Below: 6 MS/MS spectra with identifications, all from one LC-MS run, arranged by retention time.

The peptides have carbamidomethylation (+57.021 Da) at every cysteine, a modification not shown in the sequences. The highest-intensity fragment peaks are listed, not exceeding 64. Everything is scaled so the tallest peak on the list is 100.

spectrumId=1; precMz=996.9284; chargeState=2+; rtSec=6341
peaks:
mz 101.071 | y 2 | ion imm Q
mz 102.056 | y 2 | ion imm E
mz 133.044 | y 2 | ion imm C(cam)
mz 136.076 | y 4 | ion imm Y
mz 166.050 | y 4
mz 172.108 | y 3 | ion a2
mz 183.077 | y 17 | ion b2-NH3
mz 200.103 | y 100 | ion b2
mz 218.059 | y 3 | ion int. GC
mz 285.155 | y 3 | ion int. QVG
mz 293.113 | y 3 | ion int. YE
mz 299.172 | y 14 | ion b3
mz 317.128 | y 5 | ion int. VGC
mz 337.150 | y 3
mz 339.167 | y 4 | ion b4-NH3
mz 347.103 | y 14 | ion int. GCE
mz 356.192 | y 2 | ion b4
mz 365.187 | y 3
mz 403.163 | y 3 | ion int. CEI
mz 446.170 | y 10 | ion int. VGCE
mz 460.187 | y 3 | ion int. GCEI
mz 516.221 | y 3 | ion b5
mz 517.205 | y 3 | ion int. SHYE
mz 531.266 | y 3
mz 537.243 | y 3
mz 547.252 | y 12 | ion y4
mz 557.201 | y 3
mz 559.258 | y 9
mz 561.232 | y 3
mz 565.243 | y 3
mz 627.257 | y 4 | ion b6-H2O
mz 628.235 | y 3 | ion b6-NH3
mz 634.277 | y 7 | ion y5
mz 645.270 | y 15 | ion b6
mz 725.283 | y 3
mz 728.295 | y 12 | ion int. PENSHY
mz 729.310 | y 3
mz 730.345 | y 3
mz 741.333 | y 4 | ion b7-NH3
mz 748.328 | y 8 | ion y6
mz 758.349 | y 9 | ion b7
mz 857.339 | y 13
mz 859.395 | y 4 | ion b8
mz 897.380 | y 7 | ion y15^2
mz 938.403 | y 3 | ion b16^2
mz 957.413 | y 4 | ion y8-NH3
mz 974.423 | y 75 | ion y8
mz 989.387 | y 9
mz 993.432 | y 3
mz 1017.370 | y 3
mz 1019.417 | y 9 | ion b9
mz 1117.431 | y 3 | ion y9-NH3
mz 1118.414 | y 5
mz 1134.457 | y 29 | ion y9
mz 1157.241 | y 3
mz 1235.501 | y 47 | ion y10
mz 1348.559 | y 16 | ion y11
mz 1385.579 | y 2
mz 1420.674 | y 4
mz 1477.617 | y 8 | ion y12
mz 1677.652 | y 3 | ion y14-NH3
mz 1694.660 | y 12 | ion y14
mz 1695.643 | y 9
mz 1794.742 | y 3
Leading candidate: AQVGCEITCPENSHYEV
Reliability: almost certain
Lower-ranked matches: none
Elemental formula: C82H125N23O31S2
Error: +3.5 ppm
Bond coverage: 12 of 16
Precursor neutral mass: 1991.842 Da

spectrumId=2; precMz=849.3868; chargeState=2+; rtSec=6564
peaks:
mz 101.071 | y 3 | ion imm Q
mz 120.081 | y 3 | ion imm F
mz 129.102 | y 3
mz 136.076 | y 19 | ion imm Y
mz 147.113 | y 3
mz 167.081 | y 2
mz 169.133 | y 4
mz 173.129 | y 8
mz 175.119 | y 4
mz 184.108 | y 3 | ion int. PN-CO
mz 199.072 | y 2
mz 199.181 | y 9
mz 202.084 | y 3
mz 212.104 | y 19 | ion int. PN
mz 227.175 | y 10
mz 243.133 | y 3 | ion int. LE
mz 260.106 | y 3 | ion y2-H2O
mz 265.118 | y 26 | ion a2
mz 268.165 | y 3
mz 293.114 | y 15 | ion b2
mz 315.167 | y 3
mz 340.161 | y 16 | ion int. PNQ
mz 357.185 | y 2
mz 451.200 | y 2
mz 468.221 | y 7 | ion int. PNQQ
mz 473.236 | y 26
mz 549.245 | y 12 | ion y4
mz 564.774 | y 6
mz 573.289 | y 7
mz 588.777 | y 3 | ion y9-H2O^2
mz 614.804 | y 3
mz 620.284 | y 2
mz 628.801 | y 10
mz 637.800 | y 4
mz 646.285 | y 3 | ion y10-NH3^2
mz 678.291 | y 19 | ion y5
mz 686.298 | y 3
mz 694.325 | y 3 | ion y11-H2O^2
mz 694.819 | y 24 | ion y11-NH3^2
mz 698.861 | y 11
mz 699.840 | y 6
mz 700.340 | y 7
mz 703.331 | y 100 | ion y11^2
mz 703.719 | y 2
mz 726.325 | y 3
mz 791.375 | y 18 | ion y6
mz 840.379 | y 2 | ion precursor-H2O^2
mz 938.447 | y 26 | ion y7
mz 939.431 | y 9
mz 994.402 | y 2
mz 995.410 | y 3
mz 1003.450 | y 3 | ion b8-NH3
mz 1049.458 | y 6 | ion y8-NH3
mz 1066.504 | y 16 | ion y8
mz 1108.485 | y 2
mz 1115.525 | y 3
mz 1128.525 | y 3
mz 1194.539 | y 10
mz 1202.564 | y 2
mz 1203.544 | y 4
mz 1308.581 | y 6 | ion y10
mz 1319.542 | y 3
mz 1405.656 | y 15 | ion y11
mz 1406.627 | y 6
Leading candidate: YEPNQQFLERDQM
Reliability: almost certain
Lower-ranked matches: none
Elemental formula: C73H108N20O25S
Error: +4.4 ppm
Bond coverage: 7 of 12
Precursor neutral mass: 1696.759 Da

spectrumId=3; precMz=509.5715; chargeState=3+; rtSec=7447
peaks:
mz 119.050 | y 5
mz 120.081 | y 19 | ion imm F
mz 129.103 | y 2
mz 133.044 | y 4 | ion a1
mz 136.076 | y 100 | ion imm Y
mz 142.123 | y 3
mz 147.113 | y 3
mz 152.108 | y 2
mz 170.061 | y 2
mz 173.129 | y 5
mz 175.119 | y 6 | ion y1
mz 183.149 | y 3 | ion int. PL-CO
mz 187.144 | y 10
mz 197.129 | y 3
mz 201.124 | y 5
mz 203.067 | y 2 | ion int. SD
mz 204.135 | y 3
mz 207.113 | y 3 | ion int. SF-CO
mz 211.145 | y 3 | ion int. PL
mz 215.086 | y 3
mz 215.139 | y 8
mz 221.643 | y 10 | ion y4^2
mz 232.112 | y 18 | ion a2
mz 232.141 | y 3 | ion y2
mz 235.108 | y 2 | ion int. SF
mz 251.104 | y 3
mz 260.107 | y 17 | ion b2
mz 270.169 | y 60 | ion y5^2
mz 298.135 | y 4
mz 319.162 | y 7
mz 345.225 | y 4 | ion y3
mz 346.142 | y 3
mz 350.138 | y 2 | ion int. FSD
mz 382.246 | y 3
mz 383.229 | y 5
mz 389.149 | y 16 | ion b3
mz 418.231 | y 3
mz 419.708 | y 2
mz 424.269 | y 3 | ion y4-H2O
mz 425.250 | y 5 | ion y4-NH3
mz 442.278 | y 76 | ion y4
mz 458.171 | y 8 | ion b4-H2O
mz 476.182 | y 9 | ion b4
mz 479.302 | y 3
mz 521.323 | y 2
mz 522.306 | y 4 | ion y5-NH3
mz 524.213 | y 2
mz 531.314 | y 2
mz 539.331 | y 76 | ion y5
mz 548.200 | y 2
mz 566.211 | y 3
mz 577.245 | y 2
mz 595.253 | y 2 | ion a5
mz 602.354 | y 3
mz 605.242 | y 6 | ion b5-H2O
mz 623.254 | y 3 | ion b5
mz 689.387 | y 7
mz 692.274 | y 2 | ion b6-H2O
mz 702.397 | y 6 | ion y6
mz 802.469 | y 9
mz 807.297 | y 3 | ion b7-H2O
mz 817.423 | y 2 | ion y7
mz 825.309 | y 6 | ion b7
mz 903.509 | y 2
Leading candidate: CVESFSDYPPLGR
Reliability: almost certain
Lower-ranked matches: none
Elemental formula: C67H99N17O22S
Error: +3.6 ppm
Bond coverage: 11 of 12
Precursor neutral mass: 1525.693 Da

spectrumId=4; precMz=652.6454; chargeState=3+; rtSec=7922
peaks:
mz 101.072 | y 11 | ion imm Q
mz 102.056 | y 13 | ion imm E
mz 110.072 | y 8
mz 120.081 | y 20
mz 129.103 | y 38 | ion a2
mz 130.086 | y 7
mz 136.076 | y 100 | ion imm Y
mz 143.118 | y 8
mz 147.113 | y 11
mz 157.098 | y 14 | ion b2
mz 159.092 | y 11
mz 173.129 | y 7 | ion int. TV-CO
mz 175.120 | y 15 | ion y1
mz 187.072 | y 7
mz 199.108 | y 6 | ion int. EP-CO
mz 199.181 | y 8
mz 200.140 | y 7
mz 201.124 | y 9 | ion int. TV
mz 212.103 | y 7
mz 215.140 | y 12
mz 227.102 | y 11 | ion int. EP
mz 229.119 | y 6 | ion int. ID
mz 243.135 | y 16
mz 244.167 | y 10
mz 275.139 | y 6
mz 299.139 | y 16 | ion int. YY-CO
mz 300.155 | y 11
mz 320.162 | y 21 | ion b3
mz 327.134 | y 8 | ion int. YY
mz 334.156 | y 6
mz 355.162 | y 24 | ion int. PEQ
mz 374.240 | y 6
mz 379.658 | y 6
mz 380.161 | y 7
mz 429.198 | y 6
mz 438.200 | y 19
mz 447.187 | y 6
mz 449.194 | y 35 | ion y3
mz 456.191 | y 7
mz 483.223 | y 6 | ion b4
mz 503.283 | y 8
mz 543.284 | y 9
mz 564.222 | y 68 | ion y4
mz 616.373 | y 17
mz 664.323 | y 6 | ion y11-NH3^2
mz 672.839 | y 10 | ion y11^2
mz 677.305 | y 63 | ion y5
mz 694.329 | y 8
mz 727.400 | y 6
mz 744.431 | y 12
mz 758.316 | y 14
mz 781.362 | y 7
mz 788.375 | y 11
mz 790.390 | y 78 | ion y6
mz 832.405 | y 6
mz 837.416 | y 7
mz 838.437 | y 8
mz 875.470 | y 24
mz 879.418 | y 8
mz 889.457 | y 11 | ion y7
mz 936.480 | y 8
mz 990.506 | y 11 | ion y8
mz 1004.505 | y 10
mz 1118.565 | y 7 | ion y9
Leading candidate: GVYYEPEQTVLIDNCR
Reliability: almost certain
Lower-ranked matches: none
Elemental formula: C85H130N22O29S
Error: +2.5 ppm
Bond coverage: 12 of 15
Precursor neutral mass: 1954.914 Da
Another precursor seems to contribute: ADLEMQIENLK/2 at m/z 652.33, with y1 147.113, b2 187.072, b3 300.155, y3 374.240, b4 429.198, y4 503.283, y6 744.431, y7 875.470, y8 1004.505

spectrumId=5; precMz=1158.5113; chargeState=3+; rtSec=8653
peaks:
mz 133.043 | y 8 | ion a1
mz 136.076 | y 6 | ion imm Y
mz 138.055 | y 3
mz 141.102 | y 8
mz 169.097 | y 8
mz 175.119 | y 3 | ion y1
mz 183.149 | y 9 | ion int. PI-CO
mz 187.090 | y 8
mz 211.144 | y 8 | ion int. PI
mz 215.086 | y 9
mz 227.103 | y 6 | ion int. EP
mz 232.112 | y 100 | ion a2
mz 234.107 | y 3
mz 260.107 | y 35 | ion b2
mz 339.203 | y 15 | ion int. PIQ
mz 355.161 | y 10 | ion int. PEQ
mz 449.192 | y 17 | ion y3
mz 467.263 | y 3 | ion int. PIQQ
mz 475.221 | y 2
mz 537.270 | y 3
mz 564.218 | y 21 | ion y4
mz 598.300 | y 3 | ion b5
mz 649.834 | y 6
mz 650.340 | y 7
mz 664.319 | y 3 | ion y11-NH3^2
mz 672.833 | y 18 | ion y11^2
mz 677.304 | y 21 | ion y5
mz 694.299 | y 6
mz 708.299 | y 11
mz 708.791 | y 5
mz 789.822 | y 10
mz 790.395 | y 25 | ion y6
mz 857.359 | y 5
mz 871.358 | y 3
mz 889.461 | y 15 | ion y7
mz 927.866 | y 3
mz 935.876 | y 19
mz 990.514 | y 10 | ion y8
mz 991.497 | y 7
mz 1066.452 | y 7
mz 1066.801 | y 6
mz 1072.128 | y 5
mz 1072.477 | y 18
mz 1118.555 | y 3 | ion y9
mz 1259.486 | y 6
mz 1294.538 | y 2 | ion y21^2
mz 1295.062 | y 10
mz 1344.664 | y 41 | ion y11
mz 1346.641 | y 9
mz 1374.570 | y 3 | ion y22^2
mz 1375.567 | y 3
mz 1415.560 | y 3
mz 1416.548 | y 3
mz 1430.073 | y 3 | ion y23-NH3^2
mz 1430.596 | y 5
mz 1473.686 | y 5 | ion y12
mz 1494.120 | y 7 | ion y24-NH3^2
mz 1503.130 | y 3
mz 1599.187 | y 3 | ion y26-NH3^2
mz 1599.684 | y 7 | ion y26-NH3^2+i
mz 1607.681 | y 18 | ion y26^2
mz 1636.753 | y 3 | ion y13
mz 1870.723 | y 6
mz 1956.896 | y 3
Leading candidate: CVPIQQCGCYHN(+0.98)GVYYEPEQTVLIDNCR
Reliability: almost certain
Lower-ranked matches: none
Elemental formula: C147H221N41O49S4
Error: +5.1 ppm
Bond coverage: 15 of 27
Precursor neutral mass: 3472.512 Da

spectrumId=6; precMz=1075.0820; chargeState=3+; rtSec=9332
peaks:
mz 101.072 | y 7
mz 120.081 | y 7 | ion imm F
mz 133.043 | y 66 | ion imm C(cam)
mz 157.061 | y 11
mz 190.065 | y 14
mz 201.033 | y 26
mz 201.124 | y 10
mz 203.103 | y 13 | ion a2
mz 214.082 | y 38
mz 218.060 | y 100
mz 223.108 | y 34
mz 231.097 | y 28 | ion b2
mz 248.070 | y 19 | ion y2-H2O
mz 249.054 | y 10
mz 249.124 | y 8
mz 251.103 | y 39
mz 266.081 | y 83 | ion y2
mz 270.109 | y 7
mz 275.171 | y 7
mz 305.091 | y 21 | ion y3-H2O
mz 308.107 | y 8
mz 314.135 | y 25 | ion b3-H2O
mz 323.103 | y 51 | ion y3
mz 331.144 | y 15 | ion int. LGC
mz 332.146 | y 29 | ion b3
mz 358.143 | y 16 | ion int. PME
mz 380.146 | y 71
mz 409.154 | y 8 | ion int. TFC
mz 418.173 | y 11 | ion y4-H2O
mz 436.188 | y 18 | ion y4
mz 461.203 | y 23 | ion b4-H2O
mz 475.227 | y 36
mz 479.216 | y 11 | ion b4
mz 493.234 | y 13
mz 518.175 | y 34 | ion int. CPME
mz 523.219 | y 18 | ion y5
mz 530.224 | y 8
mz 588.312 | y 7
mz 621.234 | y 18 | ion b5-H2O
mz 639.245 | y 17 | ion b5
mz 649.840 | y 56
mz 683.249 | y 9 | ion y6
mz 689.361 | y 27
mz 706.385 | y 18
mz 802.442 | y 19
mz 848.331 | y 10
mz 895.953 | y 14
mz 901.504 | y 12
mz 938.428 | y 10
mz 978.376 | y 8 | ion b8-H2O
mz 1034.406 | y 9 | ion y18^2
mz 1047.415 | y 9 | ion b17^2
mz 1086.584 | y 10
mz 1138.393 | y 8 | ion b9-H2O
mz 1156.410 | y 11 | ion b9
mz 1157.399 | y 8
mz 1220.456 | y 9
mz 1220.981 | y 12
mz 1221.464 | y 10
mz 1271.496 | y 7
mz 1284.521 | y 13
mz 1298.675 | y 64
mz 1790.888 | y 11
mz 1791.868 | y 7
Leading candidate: TETFCPMECPPNSHYELCADTCSLGCS
Reliability: highly likely
Lower-ranked matches: none
Elemental formula: C130H195N35O49S6
Error: +2.3 ppm
Bond coverage: 11 of 26
Precursor neutral mass: 3222.224 Da

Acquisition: The sample analysed here came from Homo sapiens. Recorded for this sample: material: colorectal tissue, microdissected cells (FFPE); clinical group: adenoma. Ions fragmented via HCD.